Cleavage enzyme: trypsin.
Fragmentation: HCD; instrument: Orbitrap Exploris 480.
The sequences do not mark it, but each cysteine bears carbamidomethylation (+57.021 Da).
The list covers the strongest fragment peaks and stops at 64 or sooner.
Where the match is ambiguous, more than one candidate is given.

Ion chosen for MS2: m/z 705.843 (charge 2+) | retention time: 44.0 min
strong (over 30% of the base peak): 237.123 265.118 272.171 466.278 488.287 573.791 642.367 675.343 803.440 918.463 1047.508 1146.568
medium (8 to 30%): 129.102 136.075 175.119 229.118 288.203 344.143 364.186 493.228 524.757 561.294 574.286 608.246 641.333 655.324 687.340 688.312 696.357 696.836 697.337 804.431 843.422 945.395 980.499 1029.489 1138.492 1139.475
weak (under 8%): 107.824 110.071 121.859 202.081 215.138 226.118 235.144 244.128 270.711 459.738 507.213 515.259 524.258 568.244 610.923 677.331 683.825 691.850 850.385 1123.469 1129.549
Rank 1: TYVEDKNSGELR
Conf.: 99%
Formula: C59H95N17O23
Monoisotopic mass: 1409.6787 Da
Matched intensity: 66%
Backbone bonds with an ion: 9 of 11
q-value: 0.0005
From protein: Large ribosomal subunit protein bL32 (rpmF, Q1MAD1)
Position in protein: 26-37
Species: Rhizobium johnstonii
Observed mass: 1409.671 Da
Labelled peaks:
a2 237.123
b2 265.118
y9 1047.508
y10 1146.568
y8 918.463
y6 675.343
y7 803.440
y10^2 573.791
y2 288.203
y1 175.119
b3 364.186
parent-NH3^2 697.337
parent-H2O^2 696.836
y5 561.294
y11^2 655.324
imm(Y) 136.075
int. VE 229.118
y9-H2O 1029.489
int. VED 344.143
b5 608.246
y9^2 iso1 524.757
b4 493.228
y9^2 524.258
y8^2 459.738
b10 1123.469
int. DK 244.128
b7 850.385
int. NS 202.081
y9-H2O^2 515.259
y10-NH3 1129.549